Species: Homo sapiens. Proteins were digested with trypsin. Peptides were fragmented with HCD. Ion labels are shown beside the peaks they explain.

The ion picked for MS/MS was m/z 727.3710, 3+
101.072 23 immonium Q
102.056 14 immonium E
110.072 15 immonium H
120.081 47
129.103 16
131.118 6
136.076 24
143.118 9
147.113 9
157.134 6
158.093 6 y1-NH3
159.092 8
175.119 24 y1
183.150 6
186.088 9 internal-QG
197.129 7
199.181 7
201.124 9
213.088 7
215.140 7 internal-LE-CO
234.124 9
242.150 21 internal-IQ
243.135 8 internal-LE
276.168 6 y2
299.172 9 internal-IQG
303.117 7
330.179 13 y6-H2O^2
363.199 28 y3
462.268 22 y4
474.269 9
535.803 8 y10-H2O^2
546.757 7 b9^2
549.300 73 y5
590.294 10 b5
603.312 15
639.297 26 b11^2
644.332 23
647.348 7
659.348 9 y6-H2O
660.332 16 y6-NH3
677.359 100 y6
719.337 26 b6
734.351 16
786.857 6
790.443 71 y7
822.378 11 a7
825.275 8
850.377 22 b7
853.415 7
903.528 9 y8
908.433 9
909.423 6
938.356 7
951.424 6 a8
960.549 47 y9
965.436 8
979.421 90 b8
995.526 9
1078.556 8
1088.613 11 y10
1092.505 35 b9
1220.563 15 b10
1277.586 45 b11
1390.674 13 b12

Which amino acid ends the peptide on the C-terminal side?
The residue is arginine (R).

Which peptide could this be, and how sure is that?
{"(-17.03)-QVLEHEMEIQGLLQSVSTR": "99%"}